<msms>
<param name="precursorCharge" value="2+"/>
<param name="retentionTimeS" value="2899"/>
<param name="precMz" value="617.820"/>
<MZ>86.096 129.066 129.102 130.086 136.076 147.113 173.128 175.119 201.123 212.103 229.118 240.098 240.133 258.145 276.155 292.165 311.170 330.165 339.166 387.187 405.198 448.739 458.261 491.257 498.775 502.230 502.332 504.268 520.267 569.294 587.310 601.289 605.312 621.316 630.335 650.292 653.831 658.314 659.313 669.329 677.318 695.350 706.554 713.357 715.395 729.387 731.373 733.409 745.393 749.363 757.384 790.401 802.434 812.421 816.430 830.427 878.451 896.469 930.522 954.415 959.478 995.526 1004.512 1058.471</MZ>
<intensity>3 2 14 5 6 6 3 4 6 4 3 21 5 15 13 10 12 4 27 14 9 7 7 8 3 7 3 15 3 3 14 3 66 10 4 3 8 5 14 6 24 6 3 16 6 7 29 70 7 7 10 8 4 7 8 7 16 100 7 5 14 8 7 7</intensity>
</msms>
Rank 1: (pyro)-QQVYKTVEEK (confidence 99%)
Calculated monoisotopic mass: 1233.6241 Da | Explained intensity: 72% | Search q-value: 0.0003 | Taxon: Mus musculus | Neutral mass: 1233.625 Da
What each peak is: 129.10 [y1-H2O]; 130.09 [y1-NH3]; 136.08 [imm Y]; 147.11 [y1]; 173.13 [internal TV-CO]; 201.12 [internal TV]; 212.10 [a2]; 229.12 [internal VE]; 240.10 [b2]; 258.15 [y2-H2O]; 276.16 [y2]; 292.17 [internal YK]; 311.17 [a3]; 330.17 [internal TVE]; 339.17 [b3]; 387.19 [y3-H2O]; 405.20 [y3]; 448.74 [y7^2+]; 458.26 [internal KTVE]; 502.23 [b4]; 504.27 [y4]; 587.31 [y5-H2O]; 605.31 [y5]; 713.36 [b6-H2O]; 715.40 [y6-H2O]; 731.37 [b6]; 733.41 [y6]; 812.42 [b7-H2O]; 878.45 [y7-H2O]; 896.47 [y7]; 959.48 [b8]

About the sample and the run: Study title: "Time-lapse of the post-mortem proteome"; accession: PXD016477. Sample species: Mus musculus. Recorded for this sample: strain: CBB6F1; material: mandible (dentary); genotype: wild type; treatment: post-mortem at 21 °C; time: 24 h post-mortem. Digest: trypsin. The data come from Q Exactive.